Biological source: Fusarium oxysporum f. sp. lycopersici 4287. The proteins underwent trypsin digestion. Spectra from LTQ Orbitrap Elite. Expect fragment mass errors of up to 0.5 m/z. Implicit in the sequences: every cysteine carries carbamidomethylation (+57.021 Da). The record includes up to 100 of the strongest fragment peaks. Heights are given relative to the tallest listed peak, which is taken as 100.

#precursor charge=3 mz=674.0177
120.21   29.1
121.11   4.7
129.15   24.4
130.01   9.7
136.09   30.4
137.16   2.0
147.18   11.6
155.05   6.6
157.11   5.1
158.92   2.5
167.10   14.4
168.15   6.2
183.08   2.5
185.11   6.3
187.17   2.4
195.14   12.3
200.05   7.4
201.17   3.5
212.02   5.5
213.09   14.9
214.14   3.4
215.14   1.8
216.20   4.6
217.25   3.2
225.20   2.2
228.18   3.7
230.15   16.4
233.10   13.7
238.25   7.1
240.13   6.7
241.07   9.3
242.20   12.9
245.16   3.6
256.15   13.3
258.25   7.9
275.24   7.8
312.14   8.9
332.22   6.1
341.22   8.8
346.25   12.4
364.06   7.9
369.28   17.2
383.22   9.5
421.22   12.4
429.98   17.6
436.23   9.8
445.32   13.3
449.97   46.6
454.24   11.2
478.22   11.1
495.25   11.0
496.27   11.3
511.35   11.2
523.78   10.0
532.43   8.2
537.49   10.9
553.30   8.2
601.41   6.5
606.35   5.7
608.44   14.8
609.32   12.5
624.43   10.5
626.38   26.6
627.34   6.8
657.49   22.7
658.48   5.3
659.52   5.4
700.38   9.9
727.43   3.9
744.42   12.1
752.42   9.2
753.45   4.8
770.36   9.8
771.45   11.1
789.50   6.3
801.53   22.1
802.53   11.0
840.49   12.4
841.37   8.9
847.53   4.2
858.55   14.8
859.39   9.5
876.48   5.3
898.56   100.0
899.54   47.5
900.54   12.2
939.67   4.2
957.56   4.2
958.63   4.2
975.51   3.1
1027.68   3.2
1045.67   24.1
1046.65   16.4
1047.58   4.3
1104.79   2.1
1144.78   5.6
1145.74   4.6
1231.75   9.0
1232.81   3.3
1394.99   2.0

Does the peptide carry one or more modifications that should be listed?
The answer is no.

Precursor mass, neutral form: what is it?
Evaluating 3 × (m/z − 1.00728) gives 2019.031 Da.

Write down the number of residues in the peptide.
19 residues in total.

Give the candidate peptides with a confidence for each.
QEPSALYSVFPGSPDVAKK
ID confidence: confident, 99%
Alternative assignments: none close

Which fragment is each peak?
y1 147.18
y2 275.24
y3 346.25
y4 445.32
y6 657.49
y7 744.42
y8 801.53
y9 898.56
y9^2+ 449.97
y10 1045.67
y10^2+ 523.78
y11 1144.78
y12 1231.75
b6 626.38
b7 789.50
b8 876.48
b9 975.51
y1-H2O 129.15
y7-NH3 727.43
b2-H2O 240.13
b2-NH3 241.07
b5-H2O 495.25
b5-NH3 496.27
b7-H2O 771.45
b8-H2O 858.55
b9-H2O 957.56
b11-H2O^2+ 601.41
a2 230.15
F immonium 120.21
Y immonium 136.09
b6 isotope 627.34
y6 isotope 658.48
y8 isotope 802.53
b8-H2O isotope 859.39
y9 isotope 899.54
y10 isotope 1046.65
y11 isotope 1145.74
y12 isotope 1232.81

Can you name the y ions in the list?
y1, y2, y3, y4, y6, y7, y8, y9, y10, y11 and y12.

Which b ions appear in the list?
b6, b7, b8 and b9.

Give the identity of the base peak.
m/z 898.56 is identified as y9, representing the last 9 residues (PGSPDVAKK), charge 1+.

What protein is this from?
Ubiquitin 3 binding protein But2 C-terminal domain-containing protein (FOXG_09557, A0A0J9VCM1), residues 41 to 59.